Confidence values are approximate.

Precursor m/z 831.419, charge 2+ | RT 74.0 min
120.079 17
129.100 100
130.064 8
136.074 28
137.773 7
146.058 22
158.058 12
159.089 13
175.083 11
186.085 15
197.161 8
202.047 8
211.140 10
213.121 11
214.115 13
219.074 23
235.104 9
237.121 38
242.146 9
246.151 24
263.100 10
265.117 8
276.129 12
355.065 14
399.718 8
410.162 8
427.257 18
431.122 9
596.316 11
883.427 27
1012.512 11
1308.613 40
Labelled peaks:
y2 +AR 246.151
y7 883.427
b2 +DF 263.100
a2 235.104
imm(F) 120.079
imm(Y) 136.074
What it could be:
#1 DFFQLKPYYVDAR: strong
PTMs: none; Formula: C80H112N18O21; Monoisotopic mass: 1660.8249 Da; Intensity explained: 20%; Order not shown by the fragments: D1-F2, F3-K6, P7-D11, A12-R13

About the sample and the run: The sample was sourced from Arabidopsis thaliana. Proteins were proteolysed with trypsin. Run on Orbitrap Exploris 480, fragmented with HCD.